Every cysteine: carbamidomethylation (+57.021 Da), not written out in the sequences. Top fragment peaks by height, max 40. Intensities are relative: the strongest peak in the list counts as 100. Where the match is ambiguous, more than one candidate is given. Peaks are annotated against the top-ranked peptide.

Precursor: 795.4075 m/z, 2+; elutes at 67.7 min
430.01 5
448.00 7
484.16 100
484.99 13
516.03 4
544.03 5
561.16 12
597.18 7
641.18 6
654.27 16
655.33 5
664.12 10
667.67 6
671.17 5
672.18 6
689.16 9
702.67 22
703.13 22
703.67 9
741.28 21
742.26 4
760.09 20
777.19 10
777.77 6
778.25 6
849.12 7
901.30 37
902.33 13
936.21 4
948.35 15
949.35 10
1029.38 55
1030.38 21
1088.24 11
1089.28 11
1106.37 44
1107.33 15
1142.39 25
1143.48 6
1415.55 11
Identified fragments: 484.16 (y4), 597.18 (y5), 654.27 (y6), 741.28 (y7), 901.30 (y8), 1029.38 (y9), 1142.39 (y10), 664.12 (y12^2), 448.00 (b4), 561.16 (b5), 689.16 (b6), 849.12 (b7), 936.21 (b8), 1106.37 (b10), 1415.55 (b13), 430.01 (b4-H2O), 544.03 (b5-NH3), 671.17 (b6-H2O), 672.18 (b6-NH3), 1088.24 (b10-H2O), 484.99 (y4 13C), 655.33 (y6 13C), 742.26 (y7 13C), 902.33 (y8 13C), 1030.38 (y9 13C), 1107.33 (b10 13C), 1143.48 (y10 13C)
Ranked matches: {"FDGQIQCSGLPLVR": "99%"}
Precursor mass error: -1.7 ppm; Bonds covered: 9 of 13; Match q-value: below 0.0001; Measured neutral mass: 1588.800 Da; Stretches of unproven order: F1-D2, G3-Q4, P11-V13

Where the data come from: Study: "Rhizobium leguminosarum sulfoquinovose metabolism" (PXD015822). The biological source of the sample is Rhizobium cf. leguminosarum. Proteins were digested with trypsin. Fragmentation: CID; instrument: LTQ Orbitrap Elite. Fragment m/z values are accurate only to about 0.5.